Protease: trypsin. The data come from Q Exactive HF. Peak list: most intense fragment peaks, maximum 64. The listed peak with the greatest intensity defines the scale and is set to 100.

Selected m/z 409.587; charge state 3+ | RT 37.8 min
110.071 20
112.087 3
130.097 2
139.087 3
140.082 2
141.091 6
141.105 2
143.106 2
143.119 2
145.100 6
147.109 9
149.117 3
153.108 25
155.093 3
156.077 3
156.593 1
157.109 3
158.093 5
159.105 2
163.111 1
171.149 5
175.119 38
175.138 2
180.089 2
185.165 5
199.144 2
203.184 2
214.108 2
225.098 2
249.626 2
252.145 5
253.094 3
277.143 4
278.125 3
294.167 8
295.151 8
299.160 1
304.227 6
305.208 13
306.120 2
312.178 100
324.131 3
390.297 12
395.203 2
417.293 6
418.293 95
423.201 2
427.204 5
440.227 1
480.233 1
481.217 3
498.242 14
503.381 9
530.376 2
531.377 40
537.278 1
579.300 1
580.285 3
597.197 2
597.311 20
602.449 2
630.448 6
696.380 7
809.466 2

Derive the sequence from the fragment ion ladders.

Neutral mass 1225.739 Da (precursor m/z 409.587, 3+).

y series, C-terminal end first, starting from the mass of water plus a proton (19.018):
y1 175.119: +156.101 = R
y2 312.178: +137.059 = H
y3 427.204: +115.026 = D
y4 498.242: +71.038 = A
y5 597.311: +99.069 = V
y6 696.380: +99.069 = V
y7 809.466: +113.086 = L/I
Last y -> MH+ (whole peptide): 417.28 = L/I with the terminal +304.21

b ladder, read from the N-terminal end, beginning with a proton (1.007):
b1 418.293: +417.286 = L/I with the terminal +304.21
b2 531.377: +113.084 = L/I
b3 630.448: +99.071 = V

This spectrum was matched to [+304.2054]-LLVVADHR, which has a computed mass of 1225.745 Da. The masses do not tell L from I, so that choice is not read from the ladders.

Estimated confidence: 99%
Annotated peaks: imm. H at 110.071, imm. R-NH3 at 112.087, y2^2 at 156.593, y1-H2O at 157.109, y1-NH3 at 158.093, internal VV-CO at 171.149, y1 at 175.119, internal VV at 199.144, y3^2 at 214.108, internal DH-CO at 225.098, y4^2 at 249.626, internal DH at 253.094, y2-H2O at 294.167, y2-NH3 at 295.151, y5^2 at 299.160, y2 at 312.178, internal ADH at 324.131, a1 at 390.297, b1 at 418.293, internal VADH at 423.201, y3 at 427.204, y4-H2O at 480.233, y4-NH3 at 481.217, y4 at 498.242, a2 at 503.381, b2 at 531.377, y5-H2O at 579.300, y5-NH3 at 580.285, y5 at 597.311, a3 at 602.449, b3 at 630.448, y6 at 696.380, y7 at 809.466